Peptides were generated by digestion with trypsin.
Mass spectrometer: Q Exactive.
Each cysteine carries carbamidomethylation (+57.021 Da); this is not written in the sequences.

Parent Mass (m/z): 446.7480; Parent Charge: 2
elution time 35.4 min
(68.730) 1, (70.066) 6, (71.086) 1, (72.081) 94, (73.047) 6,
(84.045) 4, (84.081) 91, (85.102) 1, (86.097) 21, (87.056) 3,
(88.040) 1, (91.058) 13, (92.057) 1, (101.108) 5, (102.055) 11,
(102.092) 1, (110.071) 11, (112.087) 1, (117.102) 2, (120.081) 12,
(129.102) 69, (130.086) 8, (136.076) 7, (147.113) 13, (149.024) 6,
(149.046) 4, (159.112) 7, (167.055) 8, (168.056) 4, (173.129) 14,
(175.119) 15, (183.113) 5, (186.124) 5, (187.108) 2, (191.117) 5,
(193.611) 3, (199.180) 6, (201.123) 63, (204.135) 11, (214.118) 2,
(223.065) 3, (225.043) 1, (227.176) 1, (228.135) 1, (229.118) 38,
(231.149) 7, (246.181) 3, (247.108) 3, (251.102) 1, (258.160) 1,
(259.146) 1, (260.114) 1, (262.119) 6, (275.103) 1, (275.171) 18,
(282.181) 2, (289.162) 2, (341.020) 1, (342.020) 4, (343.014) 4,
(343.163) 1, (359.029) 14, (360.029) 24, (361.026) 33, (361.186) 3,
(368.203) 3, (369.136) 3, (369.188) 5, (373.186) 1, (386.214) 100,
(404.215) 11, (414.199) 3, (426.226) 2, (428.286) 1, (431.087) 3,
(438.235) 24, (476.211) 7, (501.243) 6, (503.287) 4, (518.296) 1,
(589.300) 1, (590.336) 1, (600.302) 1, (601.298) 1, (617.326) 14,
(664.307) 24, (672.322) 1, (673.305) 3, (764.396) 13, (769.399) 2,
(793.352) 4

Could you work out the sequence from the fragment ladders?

The precursor sits at m/z 446.7480 with charge 2+, so the neutral mass is 891.481 Da.

The y-ion series, read from the C-terminus, with a start of 19.018 (water plus a proton):
y1 147.113: +128.095 = K
y2 204.135: +57.022 = G
y3 275.171: +71.036 = A
y4 404.215: +129.044 = E
y5 503.287: +99.072 = V
y6 617.326: +114.039 = N
y7 764.396: +147.070 = F
Step from the final y ion to the whole peptide (MH+): 128.09 = K

The matched peptide is KFNVEAGK, calculated mass 891.481 Da.

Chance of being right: 99%
Explained peaks:
ion	m/z
immonium V	72.08
immonium K-NH3	84.08
y1-H2O	129.10
precursor-NH3^2+	438.24
y3	275.17
y6	617.33
y7	764.40
y1	147.11
immonium F	120.08
immonium E	102.06
y4	404.22
y2	204.14
y1-NH3	130.09
a1	101.11
y2-H2O	186.12
y5	503.29
immonium E-H2O	84.05
internal FNV	361.19
internal NVEA	414.20
immonium N	87.06
y2-NH3	187.11
b3-NH3	373.19
b2-H2O	258.16
internal NVE	343.16
b2-NH3	259.15
b5-NH3	601.30
Probably mixed in: VEYDPNR/2 at m/z 446.71, with y1 175.12, b2 229.12, y2 289.16, y3 386.21, y4 501.24, y5 664.31, y6 793.35